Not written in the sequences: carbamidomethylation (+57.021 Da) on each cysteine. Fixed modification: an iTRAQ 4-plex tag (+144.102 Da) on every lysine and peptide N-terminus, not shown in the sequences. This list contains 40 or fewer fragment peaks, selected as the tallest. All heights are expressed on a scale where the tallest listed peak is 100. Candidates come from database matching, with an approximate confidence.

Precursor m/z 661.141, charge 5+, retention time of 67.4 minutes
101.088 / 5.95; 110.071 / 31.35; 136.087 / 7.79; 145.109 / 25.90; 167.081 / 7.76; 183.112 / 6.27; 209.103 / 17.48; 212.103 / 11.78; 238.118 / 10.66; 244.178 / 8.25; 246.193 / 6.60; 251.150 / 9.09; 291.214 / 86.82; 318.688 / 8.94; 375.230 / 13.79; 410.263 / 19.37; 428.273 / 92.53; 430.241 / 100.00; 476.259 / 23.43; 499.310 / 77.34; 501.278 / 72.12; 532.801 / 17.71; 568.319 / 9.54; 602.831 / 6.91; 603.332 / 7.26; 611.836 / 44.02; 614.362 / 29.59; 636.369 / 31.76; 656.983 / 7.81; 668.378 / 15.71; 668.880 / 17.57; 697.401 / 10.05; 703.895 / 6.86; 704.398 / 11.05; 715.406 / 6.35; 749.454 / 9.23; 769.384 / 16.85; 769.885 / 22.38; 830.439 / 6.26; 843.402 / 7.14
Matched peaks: [(291.214, "y1 +K"), (428.273, "y2 +H"), (499.310, "y3 +A"), (636.369, "y4 +H"), (318.688, "y4^2"), (749.454, "y5 +L"), (375.230, "y5^2"), (476.259, "y7^2 +SD"), (532.801, "y8^2 +L"), (568.319, "y9^2 +A"), (611.836, "y10^2 +S"), (668.378, "y11^2 +L"), (703.895, "y12^2 +A"), (244.178, "b1 +V"), (430.241, "b3 +AD"), (501.278, "b4 +A"), (614.362, "b5 +L"), (715.406, "b6 +T"), (830.439, "b7 +N(deam)"), (769.384, "b14^2"), (410.263, "y2-H2O"), (602.831, "y10-H2O^2"), (697.401, "b6-H2O"), (209.103, "int AH"), (212.103, "int PN"), (251.150, "int LH"), (110.071, "H immonium"), (145.109, "intact tag"), (603.332, "y10-H2O^2+i"), (668.880, "y11^2+i"), (704.398, "y12^2+i"), (769.885, "b14^2+i")]
Top hit: VADALTN(deam)AVAHVDDM(ox)PNALSALSDLHAHK - about even; alternatively VADALTN(deam)AVAHVDDMP(ox)NALSALSDLHAHK - about even
Source protein: Hemoglobin subunit alpha (HBA1, P69905)
Protein positions: 63-91
Protein's organism: Homo sapiens

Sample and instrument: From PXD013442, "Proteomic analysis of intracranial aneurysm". The specimen is from Homo sapiens. The sample: material: brain vessel tissue; groups in itraq mix: control and three intracranial aneurysm subgroups (pooled). Proteolysis: trypsin. Which instrument and fragmentation? LTQ Orbitrap and HCD.